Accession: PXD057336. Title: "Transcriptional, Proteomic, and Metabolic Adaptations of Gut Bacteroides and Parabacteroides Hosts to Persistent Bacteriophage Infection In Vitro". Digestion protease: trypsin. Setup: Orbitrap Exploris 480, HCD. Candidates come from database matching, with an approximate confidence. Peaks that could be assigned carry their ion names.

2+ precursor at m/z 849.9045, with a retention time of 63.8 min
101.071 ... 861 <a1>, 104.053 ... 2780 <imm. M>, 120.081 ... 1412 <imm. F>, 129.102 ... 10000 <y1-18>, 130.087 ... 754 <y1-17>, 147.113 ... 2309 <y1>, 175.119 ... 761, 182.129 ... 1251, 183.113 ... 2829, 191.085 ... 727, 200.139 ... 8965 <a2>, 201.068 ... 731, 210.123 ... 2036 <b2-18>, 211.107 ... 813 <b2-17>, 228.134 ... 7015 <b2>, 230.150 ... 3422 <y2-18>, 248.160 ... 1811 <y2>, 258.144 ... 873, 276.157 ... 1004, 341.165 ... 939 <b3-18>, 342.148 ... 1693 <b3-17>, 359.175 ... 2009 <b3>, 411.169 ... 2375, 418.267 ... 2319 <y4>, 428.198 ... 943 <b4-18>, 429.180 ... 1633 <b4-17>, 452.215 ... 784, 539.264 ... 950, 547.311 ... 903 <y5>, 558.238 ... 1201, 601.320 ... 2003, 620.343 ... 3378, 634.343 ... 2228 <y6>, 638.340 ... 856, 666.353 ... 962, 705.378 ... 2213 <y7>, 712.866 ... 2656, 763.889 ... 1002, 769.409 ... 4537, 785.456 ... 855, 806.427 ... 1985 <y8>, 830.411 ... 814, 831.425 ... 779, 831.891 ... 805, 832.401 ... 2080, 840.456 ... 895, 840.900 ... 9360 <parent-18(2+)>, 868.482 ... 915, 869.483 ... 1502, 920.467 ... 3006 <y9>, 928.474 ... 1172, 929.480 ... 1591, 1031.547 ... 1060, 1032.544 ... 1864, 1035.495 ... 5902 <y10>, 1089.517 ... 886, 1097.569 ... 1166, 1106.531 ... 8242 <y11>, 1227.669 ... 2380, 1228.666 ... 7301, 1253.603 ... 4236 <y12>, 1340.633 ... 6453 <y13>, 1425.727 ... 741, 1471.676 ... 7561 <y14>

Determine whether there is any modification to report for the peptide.
The answer is no.

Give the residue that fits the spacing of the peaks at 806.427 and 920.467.
The gap is 114.040, which matches asparagine (N), residue mass 114.043.

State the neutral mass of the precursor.
1697.794 Da, which is the difference m/z − 1.00728 multiplied by 2.

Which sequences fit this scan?
QVMSFADNTASEGLTK
Certainty: near certain, 99%
Lower-ranked matches: -